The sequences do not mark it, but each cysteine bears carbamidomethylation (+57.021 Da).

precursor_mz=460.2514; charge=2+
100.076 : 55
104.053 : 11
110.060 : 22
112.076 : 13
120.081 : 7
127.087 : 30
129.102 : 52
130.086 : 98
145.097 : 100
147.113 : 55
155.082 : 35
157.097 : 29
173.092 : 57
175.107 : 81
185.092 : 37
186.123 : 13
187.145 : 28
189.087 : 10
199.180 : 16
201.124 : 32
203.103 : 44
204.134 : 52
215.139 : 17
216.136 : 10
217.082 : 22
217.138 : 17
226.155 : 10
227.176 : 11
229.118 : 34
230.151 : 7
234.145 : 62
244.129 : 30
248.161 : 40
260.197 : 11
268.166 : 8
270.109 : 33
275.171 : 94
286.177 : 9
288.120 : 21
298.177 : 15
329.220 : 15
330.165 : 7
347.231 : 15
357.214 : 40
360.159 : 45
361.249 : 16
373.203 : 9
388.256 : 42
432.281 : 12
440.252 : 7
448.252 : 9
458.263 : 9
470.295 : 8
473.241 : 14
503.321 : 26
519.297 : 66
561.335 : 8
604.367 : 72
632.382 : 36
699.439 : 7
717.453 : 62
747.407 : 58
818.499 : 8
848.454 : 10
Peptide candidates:
1. ATDIMIAGK, 0.99
Elemental formula: C39H70N10O13S
Calculated mass: 918.4845 Da
Mass error: +4.1 ppm
Intensity explained: 47%
Bond coverage: 8 of 8
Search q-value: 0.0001
Protein: Adenosylhomocysteinase (100101173, Q1HPU7)
Observed mass: 918.488 Da
Annotation: 104.05 = imm(M) | 129.10 = y1-H2O | 130.09 = y1-NH3 | 145.10 = a2 | 147.11 = y1 | 155.08 = b2-H2O | 173.09 = b2 | 186.12 = y2-H2O | 204.13 = y2 | 270.11 = b3-H2O | 275.17 = y3 | 288.12 = b3 | 330.17 = int TDI | 360.16 = int DIM | 388.26 = y4 | 473.24 = int DIMI | 519.30 = y5 | 632.38 = y6 | 747.41 = y7 | 848.45 = y8

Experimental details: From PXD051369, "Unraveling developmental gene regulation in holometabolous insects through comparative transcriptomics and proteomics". Sample origin: Bombyx mori. Sample conditions: material: whole animal; time: egg, freshly laid (white); stage: egg. Peptides were produced with trypsin as the protease. Instrument used: Orbitrap Exploris 480. Fragmentation used: HCD.